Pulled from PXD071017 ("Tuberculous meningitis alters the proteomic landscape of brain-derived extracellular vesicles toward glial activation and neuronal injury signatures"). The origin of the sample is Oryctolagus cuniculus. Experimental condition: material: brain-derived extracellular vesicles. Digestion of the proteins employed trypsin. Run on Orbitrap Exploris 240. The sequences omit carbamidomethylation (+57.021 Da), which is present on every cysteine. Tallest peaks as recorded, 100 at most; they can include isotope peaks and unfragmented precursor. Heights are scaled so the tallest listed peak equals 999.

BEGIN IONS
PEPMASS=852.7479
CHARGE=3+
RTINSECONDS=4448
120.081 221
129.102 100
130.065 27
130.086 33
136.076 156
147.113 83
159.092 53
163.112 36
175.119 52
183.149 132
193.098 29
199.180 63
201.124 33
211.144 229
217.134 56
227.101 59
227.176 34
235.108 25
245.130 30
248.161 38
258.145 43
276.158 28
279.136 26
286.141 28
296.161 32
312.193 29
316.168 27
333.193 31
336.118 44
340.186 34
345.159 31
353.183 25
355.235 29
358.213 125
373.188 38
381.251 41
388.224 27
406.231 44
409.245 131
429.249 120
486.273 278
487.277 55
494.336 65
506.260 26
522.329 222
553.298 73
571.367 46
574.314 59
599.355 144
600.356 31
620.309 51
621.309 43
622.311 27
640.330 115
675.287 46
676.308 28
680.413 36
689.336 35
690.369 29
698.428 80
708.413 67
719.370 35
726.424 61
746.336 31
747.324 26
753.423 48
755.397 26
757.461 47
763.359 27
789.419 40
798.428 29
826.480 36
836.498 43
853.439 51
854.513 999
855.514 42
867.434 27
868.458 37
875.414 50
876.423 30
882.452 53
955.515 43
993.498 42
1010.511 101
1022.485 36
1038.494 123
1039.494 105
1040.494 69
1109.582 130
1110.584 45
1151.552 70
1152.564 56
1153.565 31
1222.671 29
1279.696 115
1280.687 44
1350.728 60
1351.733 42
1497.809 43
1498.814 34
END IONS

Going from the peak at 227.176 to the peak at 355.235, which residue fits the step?
Subtraction gives 128.059, which matches the residue mass of glutamine (Q) (128.059).

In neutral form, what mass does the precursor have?
Subtract 1.00728 from the m/z and multiply the result by 3: 2555.222 Da.

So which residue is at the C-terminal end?
Lysine, i.e. K.

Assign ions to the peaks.
147.113 y1 +K, 276.158 y2 +E, 506.260 y4 +MV, 620.309 y5 +N, 719.370 y6 +V, 1038.494 y9 +GDF, 227.176 b2 +IL, 355.235 b3 +Q, 755.397 b7, 129.102 y1-H2O, 130.086 y1-NH3, 258.145 y2-H2O, 199.180 a2, 120.081 Imm-F, 136.076 Imm-Y, 1039.494 y9 isotope, 1040.494 y9 2nd isotope

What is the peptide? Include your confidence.
ILQSSPEIGYDAMLGDFVNMVEK, probability 99%